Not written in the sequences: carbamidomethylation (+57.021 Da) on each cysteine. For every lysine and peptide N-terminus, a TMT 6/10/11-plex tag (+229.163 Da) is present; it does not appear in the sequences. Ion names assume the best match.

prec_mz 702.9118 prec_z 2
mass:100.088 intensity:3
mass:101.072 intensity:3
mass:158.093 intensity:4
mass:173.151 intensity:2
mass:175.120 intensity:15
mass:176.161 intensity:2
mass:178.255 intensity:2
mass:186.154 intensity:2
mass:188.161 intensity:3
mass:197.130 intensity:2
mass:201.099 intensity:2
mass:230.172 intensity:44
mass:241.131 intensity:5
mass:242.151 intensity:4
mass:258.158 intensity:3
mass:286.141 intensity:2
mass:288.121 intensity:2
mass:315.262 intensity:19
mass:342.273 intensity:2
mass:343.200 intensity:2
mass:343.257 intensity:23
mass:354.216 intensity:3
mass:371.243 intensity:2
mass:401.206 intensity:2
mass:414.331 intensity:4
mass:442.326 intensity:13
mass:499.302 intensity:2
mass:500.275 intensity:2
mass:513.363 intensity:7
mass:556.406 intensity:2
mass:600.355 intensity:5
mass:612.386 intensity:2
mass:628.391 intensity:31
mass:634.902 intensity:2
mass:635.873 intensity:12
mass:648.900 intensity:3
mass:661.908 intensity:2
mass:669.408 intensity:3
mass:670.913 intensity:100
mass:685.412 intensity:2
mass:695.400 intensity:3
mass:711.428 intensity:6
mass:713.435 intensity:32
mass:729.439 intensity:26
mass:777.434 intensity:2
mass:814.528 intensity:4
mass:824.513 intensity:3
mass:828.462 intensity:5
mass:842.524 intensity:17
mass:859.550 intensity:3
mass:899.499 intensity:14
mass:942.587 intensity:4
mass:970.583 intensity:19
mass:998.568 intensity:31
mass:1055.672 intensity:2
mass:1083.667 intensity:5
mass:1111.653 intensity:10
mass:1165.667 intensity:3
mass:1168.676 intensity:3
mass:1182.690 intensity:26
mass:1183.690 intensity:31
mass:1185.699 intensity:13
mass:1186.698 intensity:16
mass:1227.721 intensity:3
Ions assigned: 175.120 is y1 +R, 777.434 is y6, 343.257 is b1 +I, 442.326 is b2 +V, 513.363 is b3 +A, 628.391 is b4 +D, 729.439 is b5 +T, 842.524 is b6 +L, 970.583 is b7 +Q, 1083.667 is b8 +L, 158.093 is y1-NH3, 258.158 is y2-CH4SO, 371.243 is y3-CH4SO, 499.302 is y4-CH4SO, 612.386 is y5-CH4SO, 713.435 is y6-CH4SO, 828.462 is y7-CH4SO, 899.499 is y8-CH4SO, 998.568 is y9-CH4SO, 711.428 is b5-H2O, 824.513 is b6-H2O, 315.262 is a1, 414.331 is a2, 814.528 is a6, 942.587 is a7, 1055.672 is a8, 670.913 is parent-CH4SO^2, 286.141 is internal VAD, 288.121 is internal ADT, 343.200 is internal TLQ, 401.206 is internal ADTL, 101.072 is Q immonium, 230.172 is whole tag
Matches:
1. IVADTLQLM[Oxidation]R, confident
Modifications: oxidation on M9
Elemental formula: C58[13C]4H110N15[15N]O18S
Theoretical neutral mass: 1403.8009 Da
Share of listed intensity explained: 72%
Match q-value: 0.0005
Protein match: Methionine aminopeptidase (map, B8G1Y8)
Order not shown by the fragments: none

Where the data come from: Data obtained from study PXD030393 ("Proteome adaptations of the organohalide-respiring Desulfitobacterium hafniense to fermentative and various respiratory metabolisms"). Organism(s): Desulfitobacterium hafniense DCB-2. Sample conditions: strain: DCB-2; material: cells; extract: OFF-Gel peptide fraction; fraction: 07. The protein sample was treated with trypsin for digestion. Tandem mass spectra were obtained on Orbitrap Fusion Lumos by means of HCD fragmentation.